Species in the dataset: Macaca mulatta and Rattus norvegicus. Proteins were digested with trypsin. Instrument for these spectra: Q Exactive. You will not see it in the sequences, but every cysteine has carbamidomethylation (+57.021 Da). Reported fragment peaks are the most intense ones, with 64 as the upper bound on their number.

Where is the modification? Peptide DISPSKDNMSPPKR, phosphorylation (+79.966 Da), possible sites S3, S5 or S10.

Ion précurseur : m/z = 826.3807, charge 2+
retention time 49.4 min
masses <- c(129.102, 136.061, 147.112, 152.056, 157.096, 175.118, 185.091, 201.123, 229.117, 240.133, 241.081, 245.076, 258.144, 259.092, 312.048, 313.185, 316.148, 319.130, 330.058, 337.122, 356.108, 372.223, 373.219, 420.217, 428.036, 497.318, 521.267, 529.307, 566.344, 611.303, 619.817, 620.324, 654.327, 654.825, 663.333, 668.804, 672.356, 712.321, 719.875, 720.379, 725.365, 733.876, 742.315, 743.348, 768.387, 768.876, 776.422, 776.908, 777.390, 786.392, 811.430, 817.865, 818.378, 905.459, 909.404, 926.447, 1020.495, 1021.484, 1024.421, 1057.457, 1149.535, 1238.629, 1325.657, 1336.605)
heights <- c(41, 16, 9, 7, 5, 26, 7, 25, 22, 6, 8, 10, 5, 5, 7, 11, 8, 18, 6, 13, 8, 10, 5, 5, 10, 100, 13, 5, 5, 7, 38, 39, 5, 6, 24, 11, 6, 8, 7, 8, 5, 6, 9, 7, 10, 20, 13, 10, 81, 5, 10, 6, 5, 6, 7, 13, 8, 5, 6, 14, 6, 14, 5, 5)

The evidence from b7 at 743.348, y7 at 909.404 and y8 at 1024.421 fits S10 and not S5. Putting the modification on S10 matches b3 at 316.148, y11²⁺ at 668.804 and b7 at 743.348; putting it on S3 does not. The modified residue is S10: DISPSKDNMS(ph)PPKR.

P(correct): 99%
Ions assigned: 175.12 is y1, 497.32 is y4, 909.40 is y7, 1024.42 is y8, 1336.61 is y11, 668.80 is y11²⁺, 712.32 is y12²⁺, 229.12 is b2, 316.15 is b3, 743.35 is b7, 566.34 is y5-H3PO4, 811.43 is y7-H3PO4, 926.45 is y8-H3PO4, 1238.63 is y11-H3PO4, 619.82 is y11-H3PO4²⁺, 1325.66 is y12-H3PO4, 663.33 is y12-H3PO4²⁺, 719.88 is y13-H3PO4²⁺, 611.30 is b6-NH3, 1057.46 is b10-H3PO4, 201.12 is a2, 777.39 is p-H3PO4²⁺, 817.87 is p-NH3²⁺, 157.10 is int SP-CO, 185.09 is int SP, 313.19 is int PSK, 620.32 is y11-H3PO4²⁺ iso1, 720.38 is y13-H3PO4²⁺ iso1